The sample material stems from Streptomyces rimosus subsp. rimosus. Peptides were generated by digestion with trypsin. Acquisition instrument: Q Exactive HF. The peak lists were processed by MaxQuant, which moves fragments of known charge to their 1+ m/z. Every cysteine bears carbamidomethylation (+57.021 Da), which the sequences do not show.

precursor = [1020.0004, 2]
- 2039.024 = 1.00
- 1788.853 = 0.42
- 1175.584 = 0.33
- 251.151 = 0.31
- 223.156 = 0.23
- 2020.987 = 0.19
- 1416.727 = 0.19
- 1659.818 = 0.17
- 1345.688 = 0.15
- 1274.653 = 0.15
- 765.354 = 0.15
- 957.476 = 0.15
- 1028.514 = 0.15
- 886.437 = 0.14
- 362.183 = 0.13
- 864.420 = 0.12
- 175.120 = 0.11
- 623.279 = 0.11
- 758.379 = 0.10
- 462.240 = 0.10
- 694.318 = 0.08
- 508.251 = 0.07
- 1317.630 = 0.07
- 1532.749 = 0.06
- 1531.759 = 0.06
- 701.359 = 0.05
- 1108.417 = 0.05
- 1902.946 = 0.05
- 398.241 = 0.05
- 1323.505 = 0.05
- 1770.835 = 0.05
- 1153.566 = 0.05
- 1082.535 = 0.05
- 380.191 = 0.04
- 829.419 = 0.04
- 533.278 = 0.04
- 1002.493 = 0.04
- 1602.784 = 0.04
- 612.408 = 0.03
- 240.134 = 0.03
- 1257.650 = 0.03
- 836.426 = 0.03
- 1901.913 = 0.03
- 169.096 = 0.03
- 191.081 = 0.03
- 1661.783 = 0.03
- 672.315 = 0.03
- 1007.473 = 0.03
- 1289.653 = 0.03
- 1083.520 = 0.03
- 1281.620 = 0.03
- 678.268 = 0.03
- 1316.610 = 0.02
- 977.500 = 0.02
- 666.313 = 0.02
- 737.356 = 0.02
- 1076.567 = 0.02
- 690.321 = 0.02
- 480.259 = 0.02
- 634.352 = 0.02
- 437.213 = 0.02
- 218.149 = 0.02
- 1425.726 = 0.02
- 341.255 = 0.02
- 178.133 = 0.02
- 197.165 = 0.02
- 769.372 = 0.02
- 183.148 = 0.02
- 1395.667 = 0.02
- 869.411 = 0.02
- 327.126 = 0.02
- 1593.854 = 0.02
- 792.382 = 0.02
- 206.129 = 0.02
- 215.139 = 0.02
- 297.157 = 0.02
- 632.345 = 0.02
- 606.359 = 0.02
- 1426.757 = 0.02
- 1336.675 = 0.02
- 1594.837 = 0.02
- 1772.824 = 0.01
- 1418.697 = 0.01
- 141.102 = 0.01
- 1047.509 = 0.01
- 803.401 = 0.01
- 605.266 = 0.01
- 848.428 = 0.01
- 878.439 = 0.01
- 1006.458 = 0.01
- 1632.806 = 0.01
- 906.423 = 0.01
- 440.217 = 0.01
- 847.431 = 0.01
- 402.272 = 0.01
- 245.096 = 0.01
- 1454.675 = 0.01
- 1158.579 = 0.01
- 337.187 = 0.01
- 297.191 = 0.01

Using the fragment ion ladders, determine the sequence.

Precursor m/z 1020.0004 at 2+ works out to 2037.986 Da neutral mass.

We read the y series from the C-terminus, starting from water plus a proton (19.018):
y1 175.120: +156.102 = R
y? 701.359: +526.239 = a stretch of undetermined residues
y? 758.379: +57.020 = G
y? 829.419: +71.040 = A
y? 886.437: +57.018 = G
y? 957.476: +71.039 = A
y? 1028.514: +71.038 = A
y? 1175.584: +147.070 = F
y? 1274.653: +99.069 = V
y? 1345.688: +71.035 = A
y? 1416.727: +71.039 = A
y? 1531.759: +115.032 = D
y? 1602.784: +71.025 = A
y? 1659.818: +57.034 = G
y? 1788.853: +129.035 = E
Difference between MH+ and the last y ion: 250.14 = a mass that would fit H + L/I

The b series goes from the N-terminus, and its starting value is a proton (1.007):
b2 251.151: +250.144 = a mass that would fit H + L/I
b3 380.191: +129.040 = E
b4 437.213: +57.022 = G
b5 508.251: +71.038 = A
b6 623.279: +115.028 = D
b7 694.318: +71.039 = A
b8 765.354: +71.036 = A
b9 864.420: +99.066 = V
b11 1082.535: +218.115 = a mass that would fit A + F
b12 1153.566: +71.031 = A
b? 1281.620: +128.054 = a mass that would fit Q, or A + G

Putting the steps together: (250.144 Da)EGADAAVFAAGAG(526.239 Da)R. This is not a full sequence.

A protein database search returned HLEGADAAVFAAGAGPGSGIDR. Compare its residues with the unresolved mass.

Gap 250.144 -> HL (250.143)
Gap 526.239 -> PGSGID (526.239)
Whole peptide: calculated 2037.987 Da, measured 2037.986.

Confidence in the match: high
Annotated peaks: y1+ at 175.120; a2+ at 223.156; b2+ at 251.151; b3-H2O+ at 362.183; b3+ at 380.191; b4+ at 437.213; a5+ at 480.259; b5+ at 508.251; b6-H2O+ at 605.266; b6+ at 623.279; b7+ at 694.318; y7+ at 701.359; a8+ at 737.356; y8+ at 758.379; b8+ at 765.354; y9+ at 829.419; a9+ at 836.426; b9+ at 864.420; y10-NH3+ at 869.411; y10+ at 886.437; y11+ at 957.476; y12+ at 1028.514; b11+ at 1082.535; b12+ at 1153.566; y13+ at 1175.584; y14+ at 1274.653; b14+ at 1281.620; y15+ at 1345.688; y16+ at 1416.727; y17+ at 1531.759; y18+ at 1602.784; y19+ at 1659.818; y20-H2O+ at 1770.835; y20+ at 1788.853